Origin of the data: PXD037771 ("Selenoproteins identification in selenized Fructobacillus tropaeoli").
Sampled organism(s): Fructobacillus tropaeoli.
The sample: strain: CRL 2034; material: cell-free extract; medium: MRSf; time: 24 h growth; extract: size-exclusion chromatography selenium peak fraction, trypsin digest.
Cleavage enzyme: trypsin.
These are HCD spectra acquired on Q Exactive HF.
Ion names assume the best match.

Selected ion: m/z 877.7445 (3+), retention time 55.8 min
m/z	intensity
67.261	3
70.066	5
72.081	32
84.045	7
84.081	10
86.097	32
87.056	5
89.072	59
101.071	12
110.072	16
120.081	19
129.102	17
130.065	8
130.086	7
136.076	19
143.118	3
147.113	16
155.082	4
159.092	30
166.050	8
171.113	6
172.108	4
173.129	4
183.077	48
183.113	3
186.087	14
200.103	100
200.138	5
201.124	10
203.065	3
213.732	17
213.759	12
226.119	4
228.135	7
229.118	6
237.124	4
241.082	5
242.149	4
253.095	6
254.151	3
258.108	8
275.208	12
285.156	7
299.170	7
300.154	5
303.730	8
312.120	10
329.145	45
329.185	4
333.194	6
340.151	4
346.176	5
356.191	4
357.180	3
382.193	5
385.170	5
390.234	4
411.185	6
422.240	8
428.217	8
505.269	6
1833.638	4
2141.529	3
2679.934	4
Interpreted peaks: {"147.113": "y1", "275.208": "y2", "390.234": "y3", "200.103": "b2", "329.145": "b3", "428.217": "b4", "129.102": "y1-H2O", "130.086": "y1-NH3", "183.077": "b2-NH3", "312.120": "b3-NH3", "411.185": "b4-NH3", "172.108": "a2", "143.118": "VA-CO internal", "171.113": "VA internal", "186.087": "AN internal", "200.138": "NL-CO internal", "201.124": "EV-CO internal", "203.065": "SD internal", "228.135": "NL internal", "229.118": "EV internal", "242.149": "LQ internal", "258.108": "QE internal", "285.156": "VAN internal", "299.170": "ANL internal", "300.154": "EVA internal", "329.185": "LQS internal", "356.191": "NLQ internal", "357.180": "QEV internal", "72.081": "V immonium", "84.045": "E-H2O immonium", "84.081": "K-NH3 immonium", "86.097": "L/I immonium", "87.056": "N immonium", "101.071": "Q immonium", "120.081": "F immonium", "136.076": "Y immonium", "159.092": "W immonium"}
Best candidate: AQEVANLQSDFSWTSYGLEDDKK (90%)
Mods: none | Elemental formula: C115H171N29O42 | Observed mass: 2630.212 Da | Order not fixed by the main ion series: A1-Q2, A5-D20